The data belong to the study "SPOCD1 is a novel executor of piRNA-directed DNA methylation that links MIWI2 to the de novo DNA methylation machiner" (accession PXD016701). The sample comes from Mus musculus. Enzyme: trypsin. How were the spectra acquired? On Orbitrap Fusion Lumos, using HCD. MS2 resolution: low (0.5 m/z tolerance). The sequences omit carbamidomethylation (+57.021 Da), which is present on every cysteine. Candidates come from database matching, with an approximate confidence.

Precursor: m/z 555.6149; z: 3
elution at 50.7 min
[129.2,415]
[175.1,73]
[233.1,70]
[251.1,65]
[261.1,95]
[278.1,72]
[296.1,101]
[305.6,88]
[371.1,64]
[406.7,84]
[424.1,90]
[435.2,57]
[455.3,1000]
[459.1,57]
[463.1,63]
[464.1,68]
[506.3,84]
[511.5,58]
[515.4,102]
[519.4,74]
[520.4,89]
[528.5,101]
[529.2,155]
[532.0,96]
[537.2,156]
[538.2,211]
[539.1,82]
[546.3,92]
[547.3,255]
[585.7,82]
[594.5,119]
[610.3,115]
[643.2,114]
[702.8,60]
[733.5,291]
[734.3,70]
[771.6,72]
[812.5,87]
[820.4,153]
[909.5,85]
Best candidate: AKDYMPTSKEEPIR
Reliability: good
Mods: none; Calculated monoisotopic mass: 1663.8240 Da; Matched intensity: 19%; Bond coverage: 7 of 13; Protein's organism: Mus musculus; Precursor neutral mass: 1663.823 Da
Ions assigned:
175.1,y1
305.6,b5 2+
529.2,y9 2+
532.0,y13 3+
594.5,y10 2+
643.2,y5
733.5,y12 2+
771.6,y6